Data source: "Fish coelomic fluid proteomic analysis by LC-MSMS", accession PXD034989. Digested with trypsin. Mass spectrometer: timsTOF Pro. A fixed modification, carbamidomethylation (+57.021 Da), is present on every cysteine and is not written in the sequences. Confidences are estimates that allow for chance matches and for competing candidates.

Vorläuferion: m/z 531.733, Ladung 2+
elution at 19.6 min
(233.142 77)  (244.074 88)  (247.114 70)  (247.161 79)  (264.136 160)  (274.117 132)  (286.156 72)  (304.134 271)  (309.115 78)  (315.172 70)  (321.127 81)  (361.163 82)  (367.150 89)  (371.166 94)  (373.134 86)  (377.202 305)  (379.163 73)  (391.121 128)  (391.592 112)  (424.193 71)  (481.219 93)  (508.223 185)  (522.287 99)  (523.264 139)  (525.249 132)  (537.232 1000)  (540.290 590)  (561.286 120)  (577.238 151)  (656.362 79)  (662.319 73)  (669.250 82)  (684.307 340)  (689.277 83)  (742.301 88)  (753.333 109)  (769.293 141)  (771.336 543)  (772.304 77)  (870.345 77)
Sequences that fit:
1. QYSFCTEK (98%)
Molecular formula: C46H67N11O16S; Calculated monoisotopic mass: 1061.4488 Da; Share of listed intensity explained: 47%; Observed mass: 1061.451 Da
Peak identities:
y3 377.20
y4 537.23
y5 684.31
y6 771.34
b3 379.16
y6-H2O 753.33
b2-H2O 274.12
b4-H2O 508.22
b6-H2O 769.29
a2 264.14